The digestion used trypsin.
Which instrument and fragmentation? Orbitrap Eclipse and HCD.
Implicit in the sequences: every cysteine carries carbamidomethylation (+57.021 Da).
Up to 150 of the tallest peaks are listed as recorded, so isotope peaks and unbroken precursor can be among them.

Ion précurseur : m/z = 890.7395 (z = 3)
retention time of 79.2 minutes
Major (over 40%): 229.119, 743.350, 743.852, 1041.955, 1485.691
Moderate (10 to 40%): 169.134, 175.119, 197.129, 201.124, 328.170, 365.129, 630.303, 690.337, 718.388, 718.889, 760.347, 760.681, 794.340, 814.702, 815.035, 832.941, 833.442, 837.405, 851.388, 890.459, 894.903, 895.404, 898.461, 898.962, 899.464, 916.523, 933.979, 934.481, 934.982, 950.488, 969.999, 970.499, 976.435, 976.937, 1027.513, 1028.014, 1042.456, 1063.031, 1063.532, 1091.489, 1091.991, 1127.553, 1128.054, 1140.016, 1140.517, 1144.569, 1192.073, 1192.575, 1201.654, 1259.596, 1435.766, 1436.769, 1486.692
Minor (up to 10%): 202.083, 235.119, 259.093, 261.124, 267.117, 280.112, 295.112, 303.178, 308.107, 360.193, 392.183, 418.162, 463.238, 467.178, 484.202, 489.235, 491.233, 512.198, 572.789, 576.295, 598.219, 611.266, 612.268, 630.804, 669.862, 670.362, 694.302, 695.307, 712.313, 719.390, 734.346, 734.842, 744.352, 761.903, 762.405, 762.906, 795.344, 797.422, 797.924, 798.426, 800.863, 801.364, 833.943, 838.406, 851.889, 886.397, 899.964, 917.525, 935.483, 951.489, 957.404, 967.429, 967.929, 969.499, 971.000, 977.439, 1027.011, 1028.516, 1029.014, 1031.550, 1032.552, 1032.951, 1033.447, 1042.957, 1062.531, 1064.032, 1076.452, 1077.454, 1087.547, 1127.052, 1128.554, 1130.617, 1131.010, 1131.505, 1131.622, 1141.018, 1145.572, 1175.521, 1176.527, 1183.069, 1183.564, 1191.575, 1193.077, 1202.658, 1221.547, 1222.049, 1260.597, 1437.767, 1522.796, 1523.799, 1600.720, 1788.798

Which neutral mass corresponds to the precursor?
From (m/z − 1.00728) × 3 we get 2669.197 Da.

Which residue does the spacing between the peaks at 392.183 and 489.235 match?
The residue matching the gap of 97.052 is proline (P), residue mass 97.053.

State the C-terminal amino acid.
Arginine, i.e. R.

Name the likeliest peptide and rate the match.
VEYPVMYSTDPEN(+0.98)GHIFNCIQR (confidence 99%)

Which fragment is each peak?
  169.134 internal PV-CO
  175.119 y1
  197.129 internal PV
  201.124 a2
  229.119 b2
  261.124 internal YP
  267.117 internal MY-CO
  295.112 internal MY
  303.178 y2
  328.170 internal PVM
  360.193 internal YPV
  392.183 b3
  467.178 internal YSTD
  489.235 b4
  491.233 internal YPVM
  572.789 y9++
  576.295 y4
  630.303 y10++
  630.804 y10++ iso1
  690.337 y5
  734.346 y12-H2O++
  734.842 y12-H2O++ iso1
  743.350 y12++
  743.852 y12++ iso1
  744.352 y12++ iso2
  760.347 y19+++
  760.681 y19+++ iso1
  800.863 y13++
  801.364 y13++ iso1
  814.702 y20+++
  815.035 y20+++ iso1
  837.405 y6
  838.406 y6 iso1
  851.388 y14++
  851.889 y14++ iso1
  886.397 y15-NH3++
  894.903 y15++
  895.404 y15++ iso1
  950.488 y7
  951.489 y7 iso1
  967.429 y16-H2O++
  967.929 y16-H2O++ iso1
  976.435 y16++
  976.937 y16++ iso1
  977.439 y16++ iso2
  1032.951 y17-H2O++
  1033.447 y17-H2O++ iso1
  1041.955 y17++
  1042.456 y17++ iso1
  1042.957 y17++ iso2
  1087.547 y8
  1091.489 y18++
  1091.991 y18++ iso1
  1127.553 y9-NH3
  1128.554 y9-NH3 iso1
  1131.010 y19-H2O++
  1131.505 y19-H2O++ iso1
  1140.016 y19++
  1140.517 y19++ iso1
  1141.018 y19++ iso2
  1144.569 y9
  1145.572 y9 iso1
  1175.521 b20-H2O++
  1221.547 y20++
  1222.049 y20++ iso1
  1259.596 y10
  1260.597 y10 iso1
  1485.691 y12
  1486.692 y12 iso1
  1600.720 y13
  1788.798 y15